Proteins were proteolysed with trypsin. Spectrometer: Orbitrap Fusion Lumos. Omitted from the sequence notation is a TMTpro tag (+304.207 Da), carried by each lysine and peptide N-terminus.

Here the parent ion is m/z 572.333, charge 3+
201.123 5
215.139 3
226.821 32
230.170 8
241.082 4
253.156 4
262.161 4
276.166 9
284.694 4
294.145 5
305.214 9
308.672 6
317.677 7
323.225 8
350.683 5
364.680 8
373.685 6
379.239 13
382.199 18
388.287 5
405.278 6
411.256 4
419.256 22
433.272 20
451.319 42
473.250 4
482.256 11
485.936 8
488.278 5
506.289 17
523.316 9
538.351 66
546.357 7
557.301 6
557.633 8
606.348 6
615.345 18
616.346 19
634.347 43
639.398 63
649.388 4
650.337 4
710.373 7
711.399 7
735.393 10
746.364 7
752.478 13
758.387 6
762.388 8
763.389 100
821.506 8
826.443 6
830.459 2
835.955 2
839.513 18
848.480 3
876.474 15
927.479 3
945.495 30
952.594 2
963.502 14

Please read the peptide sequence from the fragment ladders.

Precursor m/z 572.333, charge 3+, neutral mass 1713.977 Da.

The y ions, taken from the C-terminus, build up from water plus a proton (19.018):
y1 451.319: +432.301 = K(+304.21)
y2 538.351: +87.032 = S
y3 639.398: +101.047 = T
y4 752.478: +113.080 = L/I
y5 839.513: +87.035 = S
y6 952.594: +113.081 = L/I
Taking the last y ion from MH+ leaves 762.39 = an unresolved gap

b series, N-terminal end first, starting from the mass of a proton (1.007):
b1 419.256: +418.249 = N with the terminal +304.21
b2 506.289: +87.033 = S
b3 634.347: +128.058 = Q
b4 763.389: +129.042 = E
b5 876.474: +113.085 = L/I
b6 963.502: +87.028 = S

It matches NSQEISLTSK, which is 1713.976 Da by calculation. The ladders do not distinguish L from I.

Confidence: near certain, 99%
Peak assignments: {"451.319": "y1", "538.351": "y2", "639.398": "y3", "752.478": "y4", "839.513": "y5", "952.594": "y6", "419.256": "b1", "506.289": "b2", "634.347": "b3", "763.389": "b4", "876.474": "b5", "963.502": "b6", "821.506": "y5-H2O", "411.256": "y5-H2O^2", "488.278": "b2-H2O", "746.364": "b4-NH3", "945.495": "b6-H2O", "606.348": "a3", "735.393": "a4", "848.480": "a5", "201.123": "IS internal", "215.139": "LT internal", "305.214": "cleaved tag"}